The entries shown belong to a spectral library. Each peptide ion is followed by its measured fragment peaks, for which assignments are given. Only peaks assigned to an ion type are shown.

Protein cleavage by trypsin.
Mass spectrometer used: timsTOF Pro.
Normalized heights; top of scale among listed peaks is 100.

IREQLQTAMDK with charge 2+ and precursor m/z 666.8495
-----
{262.14, 1} [y2]
{393.18, 2} [y3]
{464.22, 2} [y4]
{527.29, 2} [b4]
{565.26, 3} [y5]
{612.38, 2} [a5]
{640.38, 5} [b5]
{740.44, 1} [a6]
{768.43, 7} [b6]
{806.40, 1} [y7]
{841.49, 2} [a7]
{851.46, 3} [b7-H2O]
{869.48, 5} [b7]
{912.52, 3} [a8]
{922.50, 2} [b8-H2O]
{940.52, 6} [b8]
{1043.56, 1} [a9]
{1071.56, 5} [b9]
{1186.59, 2} [b10]
{1187.58, 3} [b10 13C]
{1332.69, 100} [parent]
-----
Confidence: confident

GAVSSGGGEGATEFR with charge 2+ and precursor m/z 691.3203
-----
{301.11, 10} [GGGE internal]
{315.16, 13} [b4]
{322.18, 10} [y2]
{451.23, 13} [y3]
{552.28, 16} [y4]
{623.31, 9} [y5]
{680.33, 43} [y6]
{809.38, 37} [y7]
{866.41, 17} [y8]
{923.42, 42} [y9]
{980.44, 67} [y10]
{1067.47, 56} [y11]
{1154.50, 100} [y12]
-----
Confidence: confident

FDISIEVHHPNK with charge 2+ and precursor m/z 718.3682
-----
{235.11, 9} [a2]
{263.10, 19} [b2]
{340.20, 21} [y3-H2O]
{358.21, 36} [y3]
{376.19, 12} [b3]
{443.25, 9} [ISIE internal]
{445.21, 22} [b4-H2O]
{463.22, 16} [b4]
{477.25, 13} [y4-H2O]
{487.27, 6} [y8 2+]
{495.27, 35} [y4]
{503.23, 20} [EVHH internal]
{530.78, 4} [y9 2+]
{558.29, 5} [b5-H2O]
{587.32, 13} [y10 2+]
{587.82, 15} [y10 2+ 13C]
{632.32, 30} [y5]
{705.35, 9} [b6]
{731.39, 36} [y6]
{842.41, 11} [y7-H2O]
{860.44, 54} [y7]
{973.52, 33} [y8]
{1042.56, 4} [y9-H2O]
{1060.55, 75} [y9]
{1078.52, 8} [b9]
{1173.62, 5} [y10]
{1435.73, 100} [parent]
-----
Confidence: confident

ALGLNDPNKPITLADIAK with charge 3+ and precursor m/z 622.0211
-----
{242.15, 10} [b3]
{340.20, 17} [PNK internal]
{517.30, 56} [y5]
{609.33, 20} [b12-NH3 2+]
{630.39, 16} [y6]
{640.88, 21} [y12 2+]
{689.40, 8} [y13-H2O 2+]
{731.42, 26} [y7]
{755.42, 15} [y14 2+]
{831.96, 18} [y16-NH3 2+]
{844.52, 10} [y8]
{941.57, 58} [y9]
{1280.76, 41} [y12]
{1679.93, 100} [y16]
-----
Confidence: confident

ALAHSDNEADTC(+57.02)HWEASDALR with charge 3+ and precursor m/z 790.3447
-----
{393.22, 2} [b4]
{542.76, 1} [y9 2+]
{632.33, 2} [y6]
{673.30, 1} [y11 2+]
{673.80, 2} [y11 2+ 13C]
{761.38, 4} [y7]
{838.37, 1} [b8]
{947.46, 4} [y8]
{1024.43, 1} [b10]
{1244.54, 1} [y10]
{1422.57, 3} [b13]
{1608.65, 1} [b14]
{1774.74, 1} [y15]
{1976.80, 9} [y17]
{2010.78, 2} [b18]
{2095.85, 2} [y18-H2O]
{2113.86, 18} [y18]
{2184.90, 18} [y19]
{2194.88, 1} [b20]
{2369.01, 100} [parent]
-----
Confidence: confident